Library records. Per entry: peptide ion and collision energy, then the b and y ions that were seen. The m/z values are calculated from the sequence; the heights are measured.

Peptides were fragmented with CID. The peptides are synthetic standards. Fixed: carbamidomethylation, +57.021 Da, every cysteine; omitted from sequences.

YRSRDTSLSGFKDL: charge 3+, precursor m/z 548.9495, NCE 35
#1 188.116 <1> <y3 2+>
#2 204.106 <1> <b3 2+>
#3 247.129 <7> <y2>
#4 282.156 <1> <b4 2+>
#5 320.172 <1> <b2>
#6 333.676 <1> <y6 2+>
#7 339.670 <21> <b5 2+>
#8 375.224 <2> <y3>
#9 390.193 <3> <b6 2+>
#10 390.219 <3> <y7 2+>
#11 407.204 <32> <b3>
#12 433.709 <1> <b7 2+>
#13 433.735 <1> <y8 2+>
#14 484.258 <15> <y9 2+>
#15 490.251 <4> <b8 2+>
#16 522.292 <1> <y4>
#17 533.767 <12> <b9 2+>
#18 541.772 <1> <y10 2+>
#19 562.278 <10> <b10 2+>
#20 563.305 <2> <b4>
#21 579.314 <1> <y5>
#22 635.812 <43> <b11 2+>
#23 663.338 <2> <y12 2+>
#24 666.346 <2> <y6>
#25 678.332 <3> <b5>
#26 699.860 <100> <b12 2+>
#27 741.389 <1> <y13 2+>
#28 757.373 <13> <b13 2+>
#29 779.379 <1> <b6>
#30 779.430 <1> <y7>
#31 866.411 <1> <b7>
#32 866.462 <1> <y8>
#33 967.509 <3> <y9>
#34 979.496 <1> <b8>
#35 1082.536 <1> <y10>

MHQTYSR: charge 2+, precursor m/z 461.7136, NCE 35
#1 175.119 <1> <y1>
#2 249.610 <1> <b4 2+>
#3 262.151 <3> <y2>
#4 263.635 <1> <y4 2+>
#5 269.107 <75> <b2>
#6 327.664 <1> <y5 2+>
#7 331.142 <1> <b5 2+>
#8 396.193 <49> <y6 2+>
#9 397.165 <14> <b3>
#10 425.214 <5> <y3>
#11 498.213 <2> <b4>
#12 526.262 <24> <y4>
#13 654.321 <100> <y5>
#14 661.276 <2> <b5>
#15 748.308 <1> <b6>
#16 791.379 <9> <y6>

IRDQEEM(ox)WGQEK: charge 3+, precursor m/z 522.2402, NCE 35
#1 147.113 <1> <y1>
#2 193.113 <1> <b3 2+>
#3 231.121 <1> <y4 2+>
#4 257.143 <2> <b4 2+>
#5 270.192 <7> <b2>
#6 276.155 <7> <y2>
#7 321.664 <9> <b5 2+>
#8 324.161 <17> <y5 2+>
#9 385.219 <4> <b3>
#10 386.185 <35> <b6 2+>
#11 397.679 <47> <y6 2+>
#12 404.214 <7> <y3>
#13 459.703 <90> <b7 2+>
#14 461.235 <72> <y4>
#15 462.200 <30> <y7 2+>
#16 513.278 <32> <b4>
#17 526.721 <1> <y8 2+>
#18 552.743 <35> <b8 2+>
#19 581.253 <6> <b9 2+>
#20 590.751 <2> <y9 2+>
#21 642.321 <24> <b5>
#22 645.283 <13> <b10 2+>
#23 647.315 <100> <y5>
#24 648.264 <36> <y10 2+>
#25 709.804 <23> <b11 2+>
#26 726.315 <4> <y11 2+>
#27 771.363 <23> <b6>
#28 794.350 <37> <y6>
#29 918.399 <18> <b7>
#30 923.393 <5> <y7>
#31 1052.435 <1> <y8>
#32 1104.478 <1> <b8>
#33 1161.499 <1> <b9>

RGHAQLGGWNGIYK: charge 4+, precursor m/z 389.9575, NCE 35
#1 141.413 <1> <b4 3+>
#2 147.113 <5> <y1>
#3 155.592 <1> <y2 2+>
#4 176.098 <1> <b3 2+>
#5 184.100 <1> <b5 3+>
#6 211.617 <1> <b4 2+>
#7 212.134 <5> <y3 2+>
#8 214.130 <1> <b2>
#9 221.794 <1> <b6 3+>
#10 240.644 <8> <y4 2+>
#11 240.802 <8> <b7 3+>
#12 259.809 <1> <b8 3+>
#13 275.646 <11> <b5 2+>
#14 297.666 <15> <y5 2+>
#15 310.176 <65> <y2>
#16 321.835 <100> <b9 3+>
#17 332.188 <11> <b6 2+>
#18 378.857 <53> <b11 3+>
#19 390.706 <1> <y6 2+>
#20 416.551 <26> <b12 3+>
#21 419.216 <2> <y7 2+>
#22 422.226 <3> <b4>
#23 423.260 <20> <y3>
#24 447.727 <2> <y8 2+>
#25 448.567 <1> <y12 3+>
#26 467.574 <3> <y13 3+>
#27 470.906 <9> <b13 3+>
#28 480.282 <42> <y4>
#29 482.249 <29> <b9 2+>
#30 504.269 <2> <y9 2+>
#31 539.271 <9> <b10 2+>
#32 550.284 <4> <b5>
#33 567.781 <41> <b11 2+>
#34 568.298 <41> <y10 2+>
#35 594.325 <6> <y5>
#36 624.323 <3> <b12 2+>
#37 663.369 <1> <b6>
#38 672.346 <1> <y12 2+>
#39 700.857 <1> <y13 2+>
#40 720.390 <1> <b7>
#41 777.411 <2> <b8>
#42 780.404 <1> <y6>
#43 837.425 <1> <y7>
#44 1135.589 <1> <y10>

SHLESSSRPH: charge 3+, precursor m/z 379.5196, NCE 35
#1 113.053 <1> <b2 2+>
#2 127.068 <1> <y2 2+>
#3 156.077 <9> <y1>
#4 205.119 <1> <y3 2+>
#5 225.098 <100> <b2>
#6 234.116 <1> <b4 2+>
#7 248.635 <6> <y4 2+>
#8 253.130 <13> <y2>
#9 277.632 <2> <b5 2+>
#10 292.151 <10> <y5 2+>
#11 321.148 <2> <b6 2+>
#12 335.667 <53> <y6 2+>
#13 338.182 <24> <b3>
#14 364.664 <23> <b7 2+>
#15 400.188 <15> <y7 2+>
#16 409.231 <7> <y3>
#17 442.715 <24> <b8 2+>
#18 456.730 <95> <y8 2+>
#19 467.225 <18> <b4>
#20 491.241 <8> <b9 2+>
#21 496.263 <29> <y4>
#22 525.260 <7> <y9 2+>
#23 554.257 <5> <b5>
#24 583.295 <12> <y5>
#25 641.289 <1> <b6>
#26 670.327 <54> <y6>
#27 728.321 <1> <b7>
#28 799.369 <3> <y7>
#29 884.422 <1> <b8>

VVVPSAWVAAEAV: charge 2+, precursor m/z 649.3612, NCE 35
#1 189.123 <3> <y2>
#2 199.144 <5> <b2>
#3 298.213 <21> <b3>
#4 318.166 <6> <y3>
#5 389.203 <8> <y4>
#6 395.265 <1> <b4>
#7 460.240 <19> <y5>
#8 482.297 <3> <b5>
#9 553.334 <20> <b6>
#10 559.309 <100> <y6>
#11 739.414 <94> <b7>
#12 745.388 <20> <y7>
#13 816.425 <3> <y8>
#14 838.482 <41> <b8>
#15 909.519 <16> <b9>
#16 980.556 <17> <b10>
#17 1000.510 <44> <y10>
#18 1099.578 <2> <y11>
#19 1109.599 <31> <b11>
#20 1180.636 <11> <b12>

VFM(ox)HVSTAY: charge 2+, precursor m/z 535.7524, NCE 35
#1 182.081 <49> <y1>
#2 247.144 <5> <b2>
#3 253.118 <24> <y2>
#4 266.123 <1> <b4 2+>
#5 315.657 <1> <b5 2+>
#6 339.166 <1> <y6 2+>
#7 354.166 <9> <y3>
#8 359.173 <1> <b6 2+>
#9 394.180 <1> <b3>
#10 409.697 <4> <b7 2+>
#11 441.198 <12> <y4>
#12 445.215 <58> <b8 2+>
#13 486.218 <9> <y8 2+>
#14 531.238 <1> <b4>
#15 540.266 <1> <y5>
#16 630.307 <27> <b5>
#17 677.325 <4> <y6>
#18 717.339 <19> <b6>
#19 818.387 <23> <b7>
#20 824.361 <17> <y7>
#21 889.424 <100> <b8>
#22 971.429 <3> <y8>

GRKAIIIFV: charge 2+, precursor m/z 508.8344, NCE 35
#1 207.135 <1> <b4 2+>
#2 214.130 <3> <b2>
#3 265.155 <24> <y2>
#4 342.225 <2> <b3>
#5 376.761 <12> <b7 2+>
#6 378.239 <3> <y3>
#7 402.273 <2> <y7 2+>
#8 413.262 <2> <b4>
#9 450.295 <65> <b8 2+>
#10 480.324 <100> <y8 2+>
#11 491.323 <38> <y4>
#12 526.346 <5> <b5>
#13 639.430 <11> <b6>
#14 675.444 <1> <y6>
#15 752.514 <38> <b7>
#16 803.539 <1> <y7>
#17 899.583 <3> <b8>

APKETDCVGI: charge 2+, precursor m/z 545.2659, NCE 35
#1 169.097 <2> <b2>
#2 189.123 <30> <y2>
#3 264.145 <1> <b5 2+>
#4 288.192 <9> <y3>
#5 297.192 <9> <b3>
#6 321.658 <1> <b6 2+>
#7 401.674 <9> <b7 2+>
#8 426.235 <10> <b4>
#9 448.222 <13> <y4>
#10 451.208 <39> <b8 2+>
#11 461.221 <2> <y8 2+>
#12 479.719 <48> <b9 2+>
#13 509.747 <48> <y9 2+>
#14 527.282 <86> <b5>
#15 563.249 <6> <y5>
#16 642.309 <16> <b6>
#17 664.297 <4> <y6>
#18 793.340 <5> <y7>
#19 802.340 <29> <b7>
#20 901.408 <100> <b8>
#21 921.435 <12> <y8>
#22 958.430 <19> <b9>
#23 1018.487 <1> <y9>

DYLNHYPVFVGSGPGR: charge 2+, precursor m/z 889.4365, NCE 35
#1 279.098 <1> <b2>
#2 329.193 <1> <y3>
#3 386.215 <1> <y4>
#4 392.182 <1> <b3>
#5 438.240 <1> <y9 2+>
#6 473.247 <1> <y5>
#7 486.767 <1> <y10 2+>
#8 506.225 <1> <b4>
#9 530.268 <9> <y6>
#10 568.298 <1> <y11 2+>
#11 575.272 <1> <b9 2+>
#12 629.337 <4> <y7>
#13 636.828 <5> <y12 2+>
#14 643.283 <12> <b5>
#15 653.317 <1> <b11 2+>
#16 693.849 <6> <y13 2+>
#17 750.391 <4> <y14 2+>
#18 776.405 <7> <y8>
#19 802.381 <1> <b15 2+>
#20 806.347 <41> <b6>
#21 831.923 <21> <y15 2+>
#22 875.473 <2> <y9>
#23 903.400 <1> <b7>
#24 972.526 <100> <y10>
#25 1002.468 <3> <b8>
#26 1135.589 <32> <y11>
#27 1149.536 <2> <b9>
#28 1248.605 <6> <b10>
#29 1272.648 <8> <y12>
#30 1305.626 <1> <b11>
#31 1386.691 <2> <y13>
#32 1392.658 <1> <b12>
#33 1449.680 <1> <b13>
#34 1499.775 <1> <y14>
#35 1546.733 <1> <b14>
#36 1603.754 <1> <b15>

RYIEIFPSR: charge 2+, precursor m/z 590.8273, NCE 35
#1 175.119 <14> <y1>
#2 262.151 <1> <y2>
#3 310.182 <1> <y5 2+>
#4 320.172 <4> <b2>
#5 338.195 <4> <b5 2+>
#6 359.204 <20> <y3>
#7 431.245 <1> <y7 2+>
#8 433.256 <6> <b3>
#9 460.255 <1> <b7 2+>
#10 506.272 <20> <y4>
#11 562.298 <67> <b4>
#12 619.356 <74> <y5>
#13 675.382 <37> <b5>
#14 748.399 <18> <y6>
#15 822.451 <100> <b6>
#16 861.483 <31> <y7>
#17 919.504 <2> <b7>
#18 1006.536 <43> <b8>
#19 1024.546 <66> <y8>